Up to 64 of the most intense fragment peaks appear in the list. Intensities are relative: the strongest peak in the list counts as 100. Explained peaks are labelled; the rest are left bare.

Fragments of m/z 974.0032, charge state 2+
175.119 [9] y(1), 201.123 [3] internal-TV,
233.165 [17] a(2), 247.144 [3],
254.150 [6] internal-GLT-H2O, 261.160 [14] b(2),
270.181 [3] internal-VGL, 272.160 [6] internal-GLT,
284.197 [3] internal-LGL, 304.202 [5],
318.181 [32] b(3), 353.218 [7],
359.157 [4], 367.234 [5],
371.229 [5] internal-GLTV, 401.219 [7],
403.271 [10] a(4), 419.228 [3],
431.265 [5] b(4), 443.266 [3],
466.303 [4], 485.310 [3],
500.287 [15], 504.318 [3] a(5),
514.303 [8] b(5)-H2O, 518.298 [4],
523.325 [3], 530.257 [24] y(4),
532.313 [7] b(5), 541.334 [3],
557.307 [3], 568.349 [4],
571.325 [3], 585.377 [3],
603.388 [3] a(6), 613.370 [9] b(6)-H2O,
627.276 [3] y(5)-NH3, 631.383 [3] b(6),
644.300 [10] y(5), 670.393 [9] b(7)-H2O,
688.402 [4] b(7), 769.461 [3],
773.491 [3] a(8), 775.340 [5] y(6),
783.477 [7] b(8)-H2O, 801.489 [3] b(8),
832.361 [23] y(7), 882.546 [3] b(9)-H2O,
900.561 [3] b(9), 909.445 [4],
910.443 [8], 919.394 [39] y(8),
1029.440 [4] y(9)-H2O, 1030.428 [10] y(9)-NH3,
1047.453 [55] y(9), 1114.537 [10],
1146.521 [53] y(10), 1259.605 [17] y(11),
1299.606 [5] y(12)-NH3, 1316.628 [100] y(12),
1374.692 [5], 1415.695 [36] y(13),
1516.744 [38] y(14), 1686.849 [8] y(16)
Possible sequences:
1. FLGLTVGLVQSGMNPEER 0.99
Mods: none; Formula: C85H139N23O27S; Precursor error: -0.7 ppm; Explained intensity: 84%; Backbone bonds with an ion: 14 of 17; Source protein: Protein translocase subunit SecA (secA, Q55709); Residues: 152-169; Organism: Synechocystis sp.; Measured neutral mass: 1945.992 Da; Residues whose order the peaks leave open: F1-L2, P15-E17

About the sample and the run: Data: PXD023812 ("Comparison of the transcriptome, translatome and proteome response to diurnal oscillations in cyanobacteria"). Organism of origin: Synechocystis sp. PCC 6803 substr. GT-I. Experimental condition: strain: PCC 6803 substrain GT-I; material: cells; medium: BG-11; setting: turbidostat photobioreactor, artificial day-night light regime, 7% CO2. Digestion enzyme: trypsin. Mass spectrometer: Q Exactive HF. Fragmentation method: HCD.